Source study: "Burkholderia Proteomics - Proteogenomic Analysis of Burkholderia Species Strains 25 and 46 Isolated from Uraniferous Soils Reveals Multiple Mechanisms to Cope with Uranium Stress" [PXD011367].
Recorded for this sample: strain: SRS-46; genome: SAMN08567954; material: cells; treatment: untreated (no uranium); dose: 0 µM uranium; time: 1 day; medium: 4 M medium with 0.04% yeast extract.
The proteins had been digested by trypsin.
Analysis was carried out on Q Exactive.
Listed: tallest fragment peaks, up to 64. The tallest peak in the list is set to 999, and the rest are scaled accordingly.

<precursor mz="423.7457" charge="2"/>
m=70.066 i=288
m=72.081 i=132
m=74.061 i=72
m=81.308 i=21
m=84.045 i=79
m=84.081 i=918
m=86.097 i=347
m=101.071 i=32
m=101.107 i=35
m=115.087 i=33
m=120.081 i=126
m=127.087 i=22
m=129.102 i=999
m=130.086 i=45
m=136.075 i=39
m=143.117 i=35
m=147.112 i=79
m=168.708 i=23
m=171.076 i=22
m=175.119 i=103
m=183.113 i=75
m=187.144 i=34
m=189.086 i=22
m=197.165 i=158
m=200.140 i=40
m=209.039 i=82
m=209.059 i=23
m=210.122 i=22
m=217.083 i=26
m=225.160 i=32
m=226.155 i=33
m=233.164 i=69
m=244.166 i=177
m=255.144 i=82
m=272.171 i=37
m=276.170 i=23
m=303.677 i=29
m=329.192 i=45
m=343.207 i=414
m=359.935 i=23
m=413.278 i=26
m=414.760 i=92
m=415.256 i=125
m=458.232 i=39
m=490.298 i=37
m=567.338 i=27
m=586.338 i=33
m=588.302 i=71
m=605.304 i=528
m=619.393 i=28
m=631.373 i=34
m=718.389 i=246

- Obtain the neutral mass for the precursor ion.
  Take the m/z, subtract 1.00728, multiply what remains by 2, and you get 845.477 Da.

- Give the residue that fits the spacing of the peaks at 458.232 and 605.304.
  The distance between the peaks is 147.072, which fits the residue mass of phenylalanine (F), 147.068.

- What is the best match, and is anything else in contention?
  KIFDAPR
Certainty: 0.99

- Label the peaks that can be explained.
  {"imm(K-NH3)": 84.081, "y5": 605.304, "y3": 343.207, "imm(L/I)": 86.097, "imm(P)": 70.066, "y6": 718.389, "imm(F)": 120.081, "y1": 175.119, "y2-NH3": 255.144, "y4": 458.232, "y2": 272.171, "a1": 101.107, "b2-NH3": 225.160}

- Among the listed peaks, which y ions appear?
  y1, y2, y3, y4, y5 and y6.

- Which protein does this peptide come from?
  Phosphoribosylformylglycinamidine synthase (purL, A0A0J5WTC9, Burkholderia cepacia), residues 1035 to 1041; the same sequence is also encoded elsewhere (other genes: 1).

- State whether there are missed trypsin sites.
  Cleavage was missed after K1, for a total of 1.

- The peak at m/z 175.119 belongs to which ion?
  m/z 175.119 = y1; the last residue (R), charge 1+.